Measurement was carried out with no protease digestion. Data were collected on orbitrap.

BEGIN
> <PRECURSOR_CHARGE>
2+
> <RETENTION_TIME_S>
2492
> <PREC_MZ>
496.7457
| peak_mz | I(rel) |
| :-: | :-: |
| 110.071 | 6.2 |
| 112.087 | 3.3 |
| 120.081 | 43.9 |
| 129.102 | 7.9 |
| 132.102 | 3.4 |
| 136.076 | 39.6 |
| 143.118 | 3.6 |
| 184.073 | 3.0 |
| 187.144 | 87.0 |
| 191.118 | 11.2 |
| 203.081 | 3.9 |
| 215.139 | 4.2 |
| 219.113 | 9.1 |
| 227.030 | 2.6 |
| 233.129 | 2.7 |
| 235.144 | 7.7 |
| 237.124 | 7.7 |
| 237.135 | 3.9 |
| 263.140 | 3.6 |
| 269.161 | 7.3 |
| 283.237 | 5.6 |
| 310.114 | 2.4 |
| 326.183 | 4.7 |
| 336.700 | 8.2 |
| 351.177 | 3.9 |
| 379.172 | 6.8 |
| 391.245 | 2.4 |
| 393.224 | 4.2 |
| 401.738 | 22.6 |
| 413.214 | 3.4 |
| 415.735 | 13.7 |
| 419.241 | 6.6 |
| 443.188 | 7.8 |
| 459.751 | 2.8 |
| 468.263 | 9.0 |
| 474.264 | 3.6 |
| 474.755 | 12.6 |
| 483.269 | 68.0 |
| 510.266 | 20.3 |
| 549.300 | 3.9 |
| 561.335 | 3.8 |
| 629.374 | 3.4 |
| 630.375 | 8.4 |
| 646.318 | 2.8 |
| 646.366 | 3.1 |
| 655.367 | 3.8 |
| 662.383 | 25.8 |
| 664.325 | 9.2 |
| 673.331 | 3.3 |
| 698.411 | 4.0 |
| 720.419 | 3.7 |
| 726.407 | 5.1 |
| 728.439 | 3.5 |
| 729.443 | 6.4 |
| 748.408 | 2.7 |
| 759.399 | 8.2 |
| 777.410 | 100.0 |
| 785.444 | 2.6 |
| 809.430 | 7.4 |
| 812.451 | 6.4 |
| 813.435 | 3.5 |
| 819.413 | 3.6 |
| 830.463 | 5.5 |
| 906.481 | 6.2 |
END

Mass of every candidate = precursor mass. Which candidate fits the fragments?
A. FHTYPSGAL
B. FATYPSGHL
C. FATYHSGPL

The answer is B. b and y ions with a match: 1 for A, 7 for B and 4 for C.

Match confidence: confident
Annotated peaks: 120.081 is imm. F, 136.076 is imm. Y, 510.266 is y5, 191.118 is a2, 219.113 is b2, 269.161 is y2, 379.172 is int. PSGH, 110.071 is imm. H, 326.183 is y3, 132.102 is y1, 413.214 is y4, 673.331 is y6